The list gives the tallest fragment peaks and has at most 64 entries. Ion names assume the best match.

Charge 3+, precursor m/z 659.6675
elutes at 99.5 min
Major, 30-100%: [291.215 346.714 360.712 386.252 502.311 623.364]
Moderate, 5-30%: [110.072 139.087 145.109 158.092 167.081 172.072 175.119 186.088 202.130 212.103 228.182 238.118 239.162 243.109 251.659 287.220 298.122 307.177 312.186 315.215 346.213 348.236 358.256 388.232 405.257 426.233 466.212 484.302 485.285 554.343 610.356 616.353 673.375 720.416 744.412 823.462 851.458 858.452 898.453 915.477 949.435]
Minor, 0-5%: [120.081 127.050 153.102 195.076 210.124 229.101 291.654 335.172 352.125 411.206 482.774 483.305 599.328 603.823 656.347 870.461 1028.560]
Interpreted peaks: cleaved tag = 145.109, internal NA-28 = 158.092, internal GN = 172.072, internal NA = 186.088, b1 = 202.130, internal NP = 212.103, internal PM = 229.101, internal GNA = 243.109, y3^2 = 251.659, a2 = 287.220, y1 = 291.215, b2 = 315.215, a3 = 358.256, b3 = 386.252, y2-17 = 388.232, y2 = 405.257, b4 = 483.305, y3-18 = 484.302, y3-17 = 485.285, y3 = 502.311, b5 = 554.343, y4-17 = 599.328, y4 = 616.353, b6-98 = 623.364, y5-17 = 656.347, y5 = 673.375, b7-98 = 720.416, y6 = 744.412, b8-98 = 851.458, y7 = 858.452, y8-17 = 898.453, y8 = 915.477, b8 = 949.435, y9 = 1028.560
Likeliest peptide: (+144.10)-GIAPAS(+79.97)PMLGNAGNPNK(+144.10) - firm
Modified residues: an iTRAQ 4-plex tag on the N-terminus, phosphorylation on S6 and an iTRAQ 4-plex tag on K17
Monoisotopic mass: 1975.9794 Da
Mass error: +0.6 ppm
Explained intensity: 63%
Backbone bonds with an ion: 14 of 16
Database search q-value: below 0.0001
From protein: MAP/microtubule affinity-regulating kinase 3 (Mark3, Q03141)
Organism: Mus musculus
Residues the ladder does not order: S6-M8

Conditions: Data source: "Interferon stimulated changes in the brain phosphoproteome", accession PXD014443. The sample under study is from Mus musculus. Recorded for this sample: material: primary astrocytes; extract: singly phosphorylated peptides; fraction: 2. The proteins had been digested by trypsin. Spectra from Q Exactive.